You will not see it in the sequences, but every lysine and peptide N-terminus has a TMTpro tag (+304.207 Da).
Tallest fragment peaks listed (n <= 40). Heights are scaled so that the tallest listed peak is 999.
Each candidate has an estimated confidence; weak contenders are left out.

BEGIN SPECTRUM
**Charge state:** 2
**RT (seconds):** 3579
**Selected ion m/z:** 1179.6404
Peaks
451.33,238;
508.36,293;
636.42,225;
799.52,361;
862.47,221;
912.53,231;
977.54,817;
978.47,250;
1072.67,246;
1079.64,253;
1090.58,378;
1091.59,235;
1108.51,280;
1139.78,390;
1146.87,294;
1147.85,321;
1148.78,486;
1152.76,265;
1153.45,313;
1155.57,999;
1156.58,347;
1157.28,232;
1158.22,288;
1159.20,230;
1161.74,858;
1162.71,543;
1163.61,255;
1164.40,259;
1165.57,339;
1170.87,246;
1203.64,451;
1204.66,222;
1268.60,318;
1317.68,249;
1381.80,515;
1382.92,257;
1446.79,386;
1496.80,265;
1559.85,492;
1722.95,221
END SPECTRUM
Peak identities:
- 1155.57: y7
- 977.54: b6
- 1381.80: y9
- 1559.85: b11
- 1203.64: b8
- 1446.79: b10
- 1090.58: b7
- 799.52: y4
- 1156.58: y7 M+1
- 1268.60: y8
- 508.36: y2
- 1496.80: y10
- 1382.92: y9 M+1
- 978.47: b6 M+1
- 1317.68: b9
- 1072.67: b7-H2O
- 1170.87: parent-H2O++
- 451.33: y1
- 1091.59: b7 M+1
- 912.53: y5
- 636.42: y3
- 1204.66: b8 M+1
- 1722.95: b12
- 862.47: b5
Putative peptide: QTEQADLINELYQGK
Reliability: 99%
Intensity explained: 60%
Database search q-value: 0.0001
Taxon: Homo sapiens
Neutral mass: 2357.266 Da
Order taken from the database: Q1-A5

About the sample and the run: The sample was taken from Homo sapiens. HEK293T cells were subjected to Torin1 treatment or withdrawal of single amino acids, and newly synthesized proteins were labelled with azidohomoalanine, enriched on streptavidin and quantified by TMTpro 16plex. Experimental condition: strain: HEK293T; material: cultured cells; extract: AHA-labelled newly synthesized proteins, streptavidin enrichment. Digestion was done with trypsin. These are CID spectra acquired on Orbitrap Fusion Lumos. The fragment scans are low resolution (about ±0.5 m/z).